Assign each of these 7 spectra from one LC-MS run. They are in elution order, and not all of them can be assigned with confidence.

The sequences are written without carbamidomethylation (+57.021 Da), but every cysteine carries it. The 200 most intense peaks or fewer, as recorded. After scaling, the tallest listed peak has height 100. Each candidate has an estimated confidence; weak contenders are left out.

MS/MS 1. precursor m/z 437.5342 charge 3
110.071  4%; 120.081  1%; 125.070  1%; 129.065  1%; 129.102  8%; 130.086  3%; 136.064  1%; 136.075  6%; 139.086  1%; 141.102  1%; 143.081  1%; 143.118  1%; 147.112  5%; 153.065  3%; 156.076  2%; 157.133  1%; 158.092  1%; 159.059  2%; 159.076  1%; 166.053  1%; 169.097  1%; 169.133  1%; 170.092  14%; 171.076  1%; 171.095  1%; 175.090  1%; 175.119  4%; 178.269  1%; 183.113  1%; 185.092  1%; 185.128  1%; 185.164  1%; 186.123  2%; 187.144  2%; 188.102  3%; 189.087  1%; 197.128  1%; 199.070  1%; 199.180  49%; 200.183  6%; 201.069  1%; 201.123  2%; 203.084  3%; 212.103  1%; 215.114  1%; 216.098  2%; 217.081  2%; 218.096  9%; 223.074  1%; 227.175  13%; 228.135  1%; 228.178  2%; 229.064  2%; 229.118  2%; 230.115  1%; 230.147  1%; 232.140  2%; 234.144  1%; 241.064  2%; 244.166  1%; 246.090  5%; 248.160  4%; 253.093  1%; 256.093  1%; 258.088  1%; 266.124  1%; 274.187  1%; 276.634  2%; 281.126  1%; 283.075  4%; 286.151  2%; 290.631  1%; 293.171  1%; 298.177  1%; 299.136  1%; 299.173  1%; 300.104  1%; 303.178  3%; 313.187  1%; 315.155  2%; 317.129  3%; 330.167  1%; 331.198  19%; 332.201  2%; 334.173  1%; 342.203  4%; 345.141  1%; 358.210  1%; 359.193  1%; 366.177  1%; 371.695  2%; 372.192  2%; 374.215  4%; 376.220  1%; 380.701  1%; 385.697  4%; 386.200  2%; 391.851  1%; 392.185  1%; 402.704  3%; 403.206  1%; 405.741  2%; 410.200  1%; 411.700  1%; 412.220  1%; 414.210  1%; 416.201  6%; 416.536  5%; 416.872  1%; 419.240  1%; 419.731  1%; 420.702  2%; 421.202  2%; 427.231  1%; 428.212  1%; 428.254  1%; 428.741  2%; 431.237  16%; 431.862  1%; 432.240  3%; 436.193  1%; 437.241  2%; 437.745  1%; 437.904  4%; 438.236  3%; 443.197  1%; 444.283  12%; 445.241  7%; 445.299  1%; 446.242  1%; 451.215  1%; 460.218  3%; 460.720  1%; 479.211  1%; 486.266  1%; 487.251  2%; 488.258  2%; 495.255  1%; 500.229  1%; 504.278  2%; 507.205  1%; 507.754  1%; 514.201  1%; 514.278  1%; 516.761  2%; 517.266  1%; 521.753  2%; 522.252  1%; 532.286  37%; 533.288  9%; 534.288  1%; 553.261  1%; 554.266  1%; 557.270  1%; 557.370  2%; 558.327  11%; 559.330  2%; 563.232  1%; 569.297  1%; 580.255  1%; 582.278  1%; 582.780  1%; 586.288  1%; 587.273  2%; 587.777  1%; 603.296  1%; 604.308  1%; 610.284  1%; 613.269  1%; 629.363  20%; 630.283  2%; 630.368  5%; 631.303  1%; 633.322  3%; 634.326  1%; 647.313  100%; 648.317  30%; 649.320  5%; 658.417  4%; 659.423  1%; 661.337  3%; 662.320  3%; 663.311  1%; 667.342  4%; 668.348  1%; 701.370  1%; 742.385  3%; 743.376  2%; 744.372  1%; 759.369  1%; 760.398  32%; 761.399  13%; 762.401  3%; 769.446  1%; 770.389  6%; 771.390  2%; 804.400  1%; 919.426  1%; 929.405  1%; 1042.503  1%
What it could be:
* M(ox)MLDHYQQTK (75%)
* MM(ox)LDHYQQTK (10%)
The fragments leave the site open.
Annotated peaks under the best match:
mz,ion
110.071,immonium H
129.102,y1-H2O
130.086,y1-NH3
136.075,immonium Y
147.112,y1
230.147,y2-H2O
248.160,y2
334.173,y5++
358.210,y3-H2O
359.193,y3-NH3
376.220,y3
402.704,y6++
403.206,y6++ isotope
416.201,p-CH4SO+++
416.536,p-CH4SO+++ isotope
416.872,p-CH4SO+++ 2nd isotope
431.862,p-NH3+++
443.197,b4-CH4SO
451.215,y7-H2O++
460.218,y7++
460.720,y7++ isotope
486.266,y4-H2O
487.251,y4-NH3
504.278,y4
507.754,y8-H2O++
516.761,y8++
517.266,y8++ isotope
580.255,b5-CH4SO
582.278,y9++
582.780,y9++ isotope
667.342,y5
668.348,y5 isotope
804.400,y6
919.426,y7

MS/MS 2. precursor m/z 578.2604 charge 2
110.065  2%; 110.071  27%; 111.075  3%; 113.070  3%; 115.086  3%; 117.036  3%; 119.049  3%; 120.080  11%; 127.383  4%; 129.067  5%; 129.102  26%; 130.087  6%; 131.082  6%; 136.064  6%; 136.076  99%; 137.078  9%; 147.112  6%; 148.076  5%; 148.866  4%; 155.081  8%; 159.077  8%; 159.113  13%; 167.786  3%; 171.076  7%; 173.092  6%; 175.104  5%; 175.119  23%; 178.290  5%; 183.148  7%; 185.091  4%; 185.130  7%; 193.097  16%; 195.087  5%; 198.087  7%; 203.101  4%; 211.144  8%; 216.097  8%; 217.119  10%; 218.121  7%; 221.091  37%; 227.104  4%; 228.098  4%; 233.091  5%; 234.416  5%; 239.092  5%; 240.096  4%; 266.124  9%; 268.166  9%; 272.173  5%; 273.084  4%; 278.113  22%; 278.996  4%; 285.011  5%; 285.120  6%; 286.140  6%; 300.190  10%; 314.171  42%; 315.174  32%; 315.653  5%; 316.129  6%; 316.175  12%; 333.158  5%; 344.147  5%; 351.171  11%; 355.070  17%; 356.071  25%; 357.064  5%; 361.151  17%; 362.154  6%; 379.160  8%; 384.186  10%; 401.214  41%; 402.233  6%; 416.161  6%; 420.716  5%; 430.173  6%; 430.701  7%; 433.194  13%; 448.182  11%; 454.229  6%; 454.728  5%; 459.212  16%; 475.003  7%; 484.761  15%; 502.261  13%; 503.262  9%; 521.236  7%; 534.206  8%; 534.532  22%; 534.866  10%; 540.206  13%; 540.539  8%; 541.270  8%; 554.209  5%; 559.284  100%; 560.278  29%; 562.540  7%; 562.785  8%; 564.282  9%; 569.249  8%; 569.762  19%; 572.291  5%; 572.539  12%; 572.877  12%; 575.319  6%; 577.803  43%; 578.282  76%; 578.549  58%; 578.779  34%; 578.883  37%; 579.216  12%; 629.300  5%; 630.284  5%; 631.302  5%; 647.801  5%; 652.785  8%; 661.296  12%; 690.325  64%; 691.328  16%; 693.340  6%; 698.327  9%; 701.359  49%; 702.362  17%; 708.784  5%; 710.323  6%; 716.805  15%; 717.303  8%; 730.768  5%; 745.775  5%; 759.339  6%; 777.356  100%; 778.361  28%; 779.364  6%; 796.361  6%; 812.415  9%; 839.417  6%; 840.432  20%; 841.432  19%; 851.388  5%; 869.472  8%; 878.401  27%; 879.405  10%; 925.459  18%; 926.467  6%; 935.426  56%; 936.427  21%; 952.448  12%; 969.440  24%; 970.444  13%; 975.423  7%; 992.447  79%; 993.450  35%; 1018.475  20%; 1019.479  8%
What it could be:
* YGGTSMGTPER (99%)
Chemical formula: C47H74N14O18S
Error: +3.1 ppm
Annotated peaks:
mz,ion
131.082,int. GT-CO
136.076,immonium Y
137.078,immonium Y isotope
159.077,int. GT
175.119,y1
193.097,a2
198.087,int. GGT-H2O
216.097,int. GGT
221.091,b2
227.104,int. PE
278.113,b3
361.151,b4-H2O
362.154,b4-H2O isotope
379.160,b4
384.186,y3-NH3
401.214,y3
430.701,y8-H2O++
448.182,b5-H2O
459.212,y9-H2O++
502.261,y4
503.262,y4 isotope
541.270,y5-H2O
559.284,y5
569.249,p-H2O++
690.325,y6
691.328,y6 isotope
759.339,y7-H2O
777.356,y7
778.361,y7 isotope
779.364,y7 2nd isotope
878.401,y8
879.405,y8 isotope
935.426,y9
936.427,y9 isotope
975.423,y10-NH3
992.447,y10
993.450,y10 isotope

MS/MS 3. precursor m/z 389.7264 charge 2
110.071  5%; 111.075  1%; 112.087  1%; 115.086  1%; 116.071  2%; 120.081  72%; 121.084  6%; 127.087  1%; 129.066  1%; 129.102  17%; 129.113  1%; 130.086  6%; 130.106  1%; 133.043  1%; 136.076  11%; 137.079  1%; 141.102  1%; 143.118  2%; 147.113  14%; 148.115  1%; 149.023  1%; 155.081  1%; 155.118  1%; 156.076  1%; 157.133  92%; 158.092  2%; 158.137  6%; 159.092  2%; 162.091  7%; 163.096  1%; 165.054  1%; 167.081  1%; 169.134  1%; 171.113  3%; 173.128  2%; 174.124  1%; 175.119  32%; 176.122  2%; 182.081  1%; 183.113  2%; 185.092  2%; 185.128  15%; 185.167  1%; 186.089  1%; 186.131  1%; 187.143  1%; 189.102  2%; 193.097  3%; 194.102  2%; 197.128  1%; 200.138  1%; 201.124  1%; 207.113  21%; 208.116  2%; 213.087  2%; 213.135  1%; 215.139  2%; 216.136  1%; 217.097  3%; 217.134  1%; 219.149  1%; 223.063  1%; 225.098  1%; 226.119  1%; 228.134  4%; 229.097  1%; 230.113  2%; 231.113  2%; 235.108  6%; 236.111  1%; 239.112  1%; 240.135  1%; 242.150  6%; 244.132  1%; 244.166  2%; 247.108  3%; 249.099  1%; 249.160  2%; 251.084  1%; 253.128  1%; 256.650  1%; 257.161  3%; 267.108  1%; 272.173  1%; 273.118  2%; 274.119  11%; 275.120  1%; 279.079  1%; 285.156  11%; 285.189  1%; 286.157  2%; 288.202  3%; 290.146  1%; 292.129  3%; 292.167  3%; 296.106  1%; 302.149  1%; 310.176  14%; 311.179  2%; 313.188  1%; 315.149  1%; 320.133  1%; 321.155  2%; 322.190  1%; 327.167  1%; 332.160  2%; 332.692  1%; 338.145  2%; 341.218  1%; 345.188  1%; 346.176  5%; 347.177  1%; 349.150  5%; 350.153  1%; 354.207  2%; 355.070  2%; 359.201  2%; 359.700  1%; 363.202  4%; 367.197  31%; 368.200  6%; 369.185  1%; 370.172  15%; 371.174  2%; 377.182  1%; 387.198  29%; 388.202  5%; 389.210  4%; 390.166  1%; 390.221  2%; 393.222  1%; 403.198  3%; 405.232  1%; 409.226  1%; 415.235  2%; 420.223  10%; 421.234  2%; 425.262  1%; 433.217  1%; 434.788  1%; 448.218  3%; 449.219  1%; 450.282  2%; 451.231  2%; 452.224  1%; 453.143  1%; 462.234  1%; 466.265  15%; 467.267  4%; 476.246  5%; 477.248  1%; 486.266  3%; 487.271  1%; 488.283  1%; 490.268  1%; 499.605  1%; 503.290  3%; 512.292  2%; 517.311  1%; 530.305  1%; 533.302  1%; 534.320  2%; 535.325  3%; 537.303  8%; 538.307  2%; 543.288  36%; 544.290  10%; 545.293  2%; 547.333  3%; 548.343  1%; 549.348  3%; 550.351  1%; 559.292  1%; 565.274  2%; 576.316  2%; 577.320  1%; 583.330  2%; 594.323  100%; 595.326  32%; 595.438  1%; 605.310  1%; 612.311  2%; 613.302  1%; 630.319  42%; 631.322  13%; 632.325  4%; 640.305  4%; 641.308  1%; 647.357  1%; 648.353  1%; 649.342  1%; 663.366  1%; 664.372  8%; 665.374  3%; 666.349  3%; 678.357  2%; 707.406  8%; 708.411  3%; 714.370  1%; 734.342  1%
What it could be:
* ALGAVGYK (99%)
Chemical formula: C36H59N9O10
Error: -0.3 ppm
Annotated peaks:
mz,ion
129.066,int. GA
129.102,y1-H2O
130.086,y1-NH3
130.106,y1-H2O isotope
136.076,immonium Y
137.079,immonium Y isotope
143.118,int. LG-CO
147.113,y1
148.115,y1 isotope
157.133,a2
158.137,a2 isotope
171.113,int. LG
185.128,b2
186.131,b2 isotope
228.134,int. GAV
242.150,b3
285.156,int. GAVG
285.189,a4
286.157,int. GAVG isotope
292.167,y2-H2O
310.176,y2
311.179,y2 isotope
313.188,b4
341.218,int. LGAV
354.207,y7++
367.197,y3
368.200,y3 isotope
466.265,y4
467.267,y4 isotope
537.303,y5
538.307,y5 isotope
594.323,y6
595.326,y6 isotope
707.406,y7
708.411,y7 isotope
Likely also present: FSGVPDR/2 at m/z 389.20, with y1 175.119, b2 235.108, y2 290.146, b3 292.129, y3 387.198, y4 486.266, y5 543.288, y6 630.319

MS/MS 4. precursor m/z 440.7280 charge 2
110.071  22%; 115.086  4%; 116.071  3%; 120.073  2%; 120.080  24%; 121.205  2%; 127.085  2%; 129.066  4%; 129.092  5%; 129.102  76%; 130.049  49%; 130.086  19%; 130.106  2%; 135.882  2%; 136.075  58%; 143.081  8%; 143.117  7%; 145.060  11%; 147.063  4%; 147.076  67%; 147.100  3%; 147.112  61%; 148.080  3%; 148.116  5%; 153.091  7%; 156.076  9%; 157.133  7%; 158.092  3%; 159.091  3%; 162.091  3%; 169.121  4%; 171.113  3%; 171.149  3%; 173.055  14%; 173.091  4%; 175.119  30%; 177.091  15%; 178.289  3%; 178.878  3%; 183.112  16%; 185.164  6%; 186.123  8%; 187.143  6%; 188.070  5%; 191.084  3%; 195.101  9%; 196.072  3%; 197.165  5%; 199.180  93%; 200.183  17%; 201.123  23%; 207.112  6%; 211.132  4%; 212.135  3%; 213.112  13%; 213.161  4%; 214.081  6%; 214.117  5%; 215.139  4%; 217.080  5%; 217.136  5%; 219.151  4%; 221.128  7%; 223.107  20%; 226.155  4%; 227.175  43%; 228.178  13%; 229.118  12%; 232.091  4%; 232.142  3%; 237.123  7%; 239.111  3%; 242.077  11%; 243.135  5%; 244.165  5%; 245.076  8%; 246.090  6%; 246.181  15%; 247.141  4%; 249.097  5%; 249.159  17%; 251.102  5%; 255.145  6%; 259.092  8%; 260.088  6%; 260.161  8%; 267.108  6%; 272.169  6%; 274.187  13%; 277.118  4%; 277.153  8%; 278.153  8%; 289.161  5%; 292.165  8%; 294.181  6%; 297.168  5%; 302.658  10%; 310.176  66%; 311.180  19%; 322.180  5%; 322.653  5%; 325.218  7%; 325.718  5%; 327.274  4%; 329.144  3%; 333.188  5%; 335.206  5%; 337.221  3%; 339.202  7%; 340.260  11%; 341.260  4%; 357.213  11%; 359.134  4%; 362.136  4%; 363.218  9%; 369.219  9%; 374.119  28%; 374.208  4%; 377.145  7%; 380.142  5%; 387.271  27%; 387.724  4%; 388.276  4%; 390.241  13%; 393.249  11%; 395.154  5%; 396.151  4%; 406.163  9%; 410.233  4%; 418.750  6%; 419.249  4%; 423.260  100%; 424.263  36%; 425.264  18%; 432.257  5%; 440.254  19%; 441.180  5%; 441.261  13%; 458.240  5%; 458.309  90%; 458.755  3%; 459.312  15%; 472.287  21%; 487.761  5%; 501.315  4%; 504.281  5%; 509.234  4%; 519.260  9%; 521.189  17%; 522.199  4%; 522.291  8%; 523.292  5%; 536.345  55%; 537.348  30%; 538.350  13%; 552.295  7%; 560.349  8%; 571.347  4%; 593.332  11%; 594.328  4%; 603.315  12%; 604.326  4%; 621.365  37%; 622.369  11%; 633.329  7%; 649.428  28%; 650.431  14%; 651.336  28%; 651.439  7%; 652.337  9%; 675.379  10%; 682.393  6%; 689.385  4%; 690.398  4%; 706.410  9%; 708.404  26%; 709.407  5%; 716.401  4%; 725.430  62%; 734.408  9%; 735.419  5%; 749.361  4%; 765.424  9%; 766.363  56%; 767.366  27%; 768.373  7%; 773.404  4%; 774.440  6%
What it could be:
* DGSYAIVR (99%)
Chemical formula: C38H61N11O13
Error: -4.1 ppm
Annotated peaks:
mz,ion
136.075,immonium Y
145.060,a2
158.092,y1-NH3
173.055,b2
175.119,y1
232.091,a3
242.077,b3-H2O
260.088,b3
274.187,y2
374.208,y7-H2O++
387.271,y3
388.276,y3 isotope
458.309,y4
459.312,y4 isotope
621.365,y5
622.369,y5 isotope
690.398,y6-H2O
708.404,y6
709.407,y6 isotope
765.424,y7

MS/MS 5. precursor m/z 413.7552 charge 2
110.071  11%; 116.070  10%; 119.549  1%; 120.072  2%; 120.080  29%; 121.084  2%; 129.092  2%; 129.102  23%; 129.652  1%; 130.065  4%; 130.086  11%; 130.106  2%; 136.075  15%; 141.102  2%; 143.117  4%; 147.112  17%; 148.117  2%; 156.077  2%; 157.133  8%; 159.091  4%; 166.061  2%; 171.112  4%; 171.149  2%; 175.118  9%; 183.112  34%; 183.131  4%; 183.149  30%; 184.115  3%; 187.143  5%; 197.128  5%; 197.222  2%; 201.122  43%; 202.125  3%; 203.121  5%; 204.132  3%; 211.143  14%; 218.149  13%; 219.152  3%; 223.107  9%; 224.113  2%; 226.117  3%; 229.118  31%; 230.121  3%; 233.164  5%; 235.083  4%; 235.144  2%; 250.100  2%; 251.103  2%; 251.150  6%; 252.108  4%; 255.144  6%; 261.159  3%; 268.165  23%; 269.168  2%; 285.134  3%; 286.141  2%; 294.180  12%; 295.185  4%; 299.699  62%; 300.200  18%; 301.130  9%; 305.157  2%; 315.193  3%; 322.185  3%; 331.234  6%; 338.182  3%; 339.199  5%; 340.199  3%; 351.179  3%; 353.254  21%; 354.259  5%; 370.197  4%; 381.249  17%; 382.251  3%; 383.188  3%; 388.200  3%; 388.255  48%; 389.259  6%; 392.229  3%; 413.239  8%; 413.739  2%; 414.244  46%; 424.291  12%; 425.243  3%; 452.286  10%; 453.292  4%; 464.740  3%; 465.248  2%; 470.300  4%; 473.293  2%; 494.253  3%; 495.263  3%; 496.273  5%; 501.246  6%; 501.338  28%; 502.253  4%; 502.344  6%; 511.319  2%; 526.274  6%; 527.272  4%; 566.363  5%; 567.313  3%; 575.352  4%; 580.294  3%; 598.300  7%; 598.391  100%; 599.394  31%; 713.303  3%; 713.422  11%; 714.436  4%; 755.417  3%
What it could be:
* LDPLGLAK (99%)
Chemical formula: C38H67N9O11
Error: -0.2 ppm
Annotated peaks:
mz,ion
129.102,y1-H2O
130.086,y1-NH3
143.117,int. LG-CO
147.112,y1
148.117,y1 isotope
171.112,int. LG
183.149,int. PL-CO
201.122,a2
202.125,a2 isotope
211.143,int. PL
218.149,y2
219.152,y2 isotope
229.118,b2
230.121,b2 isotope
268.165,int. PLG
269.168,int. PLG isotope
299.699,y6++
300.200,y6++ isotope
331.234,y3
381.249,int. PLGL
382.251,int. PLGL isotope
383.188,int. DPLG
388.255,y4
389.259,y4 isotope
452.286,int. PLGLA
453.292,int. PLGLA isotope
496.273,b5
501.338,y5
502.344,y5 isotope
598.391,y6
599.394,y6 isotope
713.422,y7

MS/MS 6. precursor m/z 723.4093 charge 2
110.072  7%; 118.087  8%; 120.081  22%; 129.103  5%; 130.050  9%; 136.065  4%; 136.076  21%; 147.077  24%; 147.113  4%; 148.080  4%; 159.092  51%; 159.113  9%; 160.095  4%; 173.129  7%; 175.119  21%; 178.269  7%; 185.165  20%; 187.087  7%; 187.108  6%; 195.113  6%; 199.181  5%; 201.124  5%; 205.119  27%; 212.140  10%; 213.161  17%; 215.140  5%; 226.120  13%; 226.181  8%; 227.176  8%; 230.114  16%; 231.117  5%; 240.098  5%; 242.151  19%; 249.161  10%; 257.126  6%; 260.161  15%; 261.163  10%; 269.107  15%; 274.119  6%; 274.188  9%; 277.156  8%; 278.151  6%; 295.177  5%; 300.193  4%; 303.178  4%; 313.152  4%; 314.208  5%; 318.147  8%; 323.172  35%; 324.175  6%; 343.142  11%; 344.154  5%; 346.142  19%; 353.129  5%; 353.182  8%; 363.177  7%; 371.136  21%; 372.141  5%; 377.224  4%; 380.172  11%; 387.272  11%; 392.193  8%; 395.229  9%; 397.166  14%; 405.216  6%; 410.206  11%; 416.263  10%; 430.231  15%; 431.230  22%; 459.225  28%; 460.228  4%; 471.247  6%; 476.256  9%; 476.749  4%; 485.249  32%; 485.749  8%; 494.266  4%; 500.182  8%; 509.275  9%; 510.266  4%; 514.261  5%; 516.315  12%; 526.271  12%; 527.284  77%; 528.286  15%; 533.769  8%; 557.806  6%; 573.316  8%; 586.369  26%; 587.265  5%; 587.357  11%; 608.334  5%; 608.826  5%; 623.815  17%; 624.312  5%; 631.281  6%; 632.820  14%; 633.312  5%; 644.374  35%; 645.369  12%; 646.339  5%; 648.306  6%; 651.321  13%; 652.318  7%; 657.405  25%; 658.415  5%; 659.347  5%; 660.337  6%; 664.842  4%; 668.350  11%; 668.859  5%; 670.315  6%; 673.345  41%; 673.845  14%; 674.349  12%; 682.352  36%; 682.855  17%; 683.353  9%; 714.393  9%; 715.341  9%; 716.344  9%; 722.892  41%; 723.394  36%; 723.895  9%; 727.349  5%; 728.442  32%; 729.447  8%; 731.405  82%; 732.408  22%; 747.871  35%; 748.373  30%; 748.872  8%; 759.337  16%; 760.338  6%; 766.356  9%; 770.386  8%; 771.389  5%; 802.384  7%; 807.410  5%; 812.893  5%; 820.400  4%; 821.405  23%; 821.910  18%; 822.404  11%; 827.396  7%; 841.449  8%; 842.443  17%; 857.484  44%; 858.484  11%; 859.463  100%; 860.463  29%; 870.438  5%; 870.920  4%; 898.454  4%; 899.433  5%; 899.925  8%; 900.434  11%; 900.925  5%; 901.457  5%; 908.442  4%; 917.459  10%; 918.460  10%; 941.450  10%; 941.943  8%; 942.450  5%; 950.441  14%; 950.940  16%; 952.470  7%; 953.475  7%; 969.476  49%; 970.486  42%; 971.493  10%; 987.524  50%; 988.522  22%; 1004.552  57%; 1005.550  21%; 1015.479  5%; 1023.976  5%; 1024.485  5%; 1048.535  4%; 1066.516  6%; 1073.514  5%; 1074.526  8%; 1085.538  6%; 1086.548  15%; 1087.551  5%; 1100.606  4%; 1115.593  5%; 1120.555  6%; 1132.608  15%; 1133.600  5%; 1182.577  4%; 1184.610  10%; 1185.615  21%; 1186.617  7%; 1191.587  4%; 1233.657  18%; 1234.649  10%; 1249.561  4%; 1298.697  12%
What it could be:
* VLTQFEAAGIIQR (99%)
Chemical formula: C65H108N18O19
Error: +0.2 ppm
Annotated peaks:
mz,ion
120.081,immonium F
175.119,y1
185.165,a2
213.161,b2
242.151,int. AGI
303.178,y2
314.208,b3
416.263,y3
494.266,y9-NH3++
557.806,y10-H2O++
586.369,y5
608.334,y11-H2O++
608.826,y11-NH3++
657.405,y6
728.442,y7
729.447,y7 isotope
842.443,b8-H2O
857.484,y8
858.484,y8 isotope
987.524,y9-NH3
988.522,y9-NH3 isotope
1004.552,y9
1005.550,y9 isotope
1115.593,y10-NH3
1132.608,y10
1233.657,y11

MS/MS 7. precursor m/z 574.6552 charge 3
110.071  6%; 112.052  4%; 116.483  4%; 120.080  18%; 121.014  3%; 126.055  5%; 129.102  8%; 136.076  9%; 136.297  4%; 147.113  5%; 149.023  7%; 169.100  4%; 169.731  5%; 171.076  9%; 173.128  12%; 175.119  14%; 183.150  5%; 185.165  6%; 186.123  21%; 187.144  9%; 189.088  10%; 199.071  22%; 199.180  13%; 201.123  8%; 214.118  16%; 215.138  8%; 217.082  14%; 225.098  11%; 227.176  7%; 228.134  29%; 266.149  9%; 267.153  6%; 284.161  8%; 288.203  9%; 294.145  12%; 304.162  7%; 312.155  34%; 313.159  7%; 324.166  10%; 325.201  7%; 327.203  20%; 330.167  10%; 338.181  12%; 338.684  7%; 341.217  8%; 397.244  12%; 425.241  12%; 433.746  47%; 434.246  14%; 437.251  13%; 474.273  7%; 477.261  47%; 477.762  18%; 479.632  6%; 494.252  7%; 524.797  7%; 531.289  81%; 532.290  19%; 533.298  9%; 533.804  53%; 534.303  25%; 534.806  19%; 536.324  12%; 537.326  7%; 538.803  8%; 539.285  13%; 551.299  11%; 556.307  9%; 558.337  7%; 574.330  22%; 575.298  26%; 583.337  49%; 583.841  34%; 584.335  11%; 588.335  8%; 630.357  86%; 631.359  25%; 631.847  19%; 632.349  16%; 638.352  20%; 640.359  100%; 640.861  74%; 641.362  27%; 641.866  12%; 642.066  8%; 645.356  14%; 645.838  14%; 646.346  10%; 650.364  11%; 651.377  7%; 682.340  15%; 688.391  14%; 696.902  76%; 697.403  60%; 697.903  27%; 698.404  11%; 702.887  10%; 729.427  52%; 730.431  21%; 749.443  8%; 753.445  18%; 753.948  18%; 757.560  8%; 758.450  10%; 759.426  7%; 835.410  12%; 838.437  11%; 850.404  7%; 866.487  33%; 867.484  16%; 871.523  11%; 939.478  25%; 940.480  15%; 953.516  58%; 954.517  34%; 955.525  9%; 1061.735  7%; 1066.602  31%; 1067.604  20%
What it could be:
* ESLLNVLSHVVGAVER (99%)
Chemical formula: C75H128N22O24
Error: -2.0 ppm
Annotated peaks:
mz,ion
110.071,immonium H
173.128,int. SL-CO
175.119,y1
186.123,int. NV-CO
189.088,a2
199.071,b2-H2O
199.180,int. LL-CO
201.123,int. SL
214.118,int. NV
217.082,b2
225.098,int. SH
227.176,int. LL
228.134,int. LN
266.149,y5++
304.162,y2
312.155,b3-H2O
313.159,b3-H2O isotope
324.166,int. SHV
327.203,int. LNV
330.167,b3
338.181,int. LSH
341.217,int. LLN
425.241,b4-H2O
433.746,y8++
434.246,y8++ isotope
437.251,int. VLSH
474.273,y4
477.261,y9++
477.762,y9++ isotope
524.797,y10-H2O++
531.289,y5
532.290,y5 isotope
533.298,y5 2nd isotope
533.804,y10++
534.303,y10++ isotope
534.806,y10++ 2nd isotope
539.285,b5-H2O
583.337,y11++
583.841,y11++ isotope
630.357,y6
631.359,y6 isotope
631.847,y12-NH3++
632.349,y12-NH3++ isotope
638.352,b6-H2O
640.359,y12++
640.861,y12++ isotope
641.362,y12++ 2nd isotope
641.866,y12++ 3rd isotope
688.391,y13-NH3++
696.902,y13++
697.403,y13++ isotope
697.903,y13++ 2nd isotope
698.404,y13++ 3rd isotope
729.427,y7
730.431,y7 isotope
753.445,y14++
753.948,y14++ isotope
866.487,y8
867.484,y8 isotope
953.516,y9
954.517,y9 isotope
955.525,y9 2nd isotope
1066.602,y10
1067.604,y10 isotope

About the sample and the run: The sample was digested using trypsin. Mass spectrometer LTQ Orbitrap, fragmentation HCD.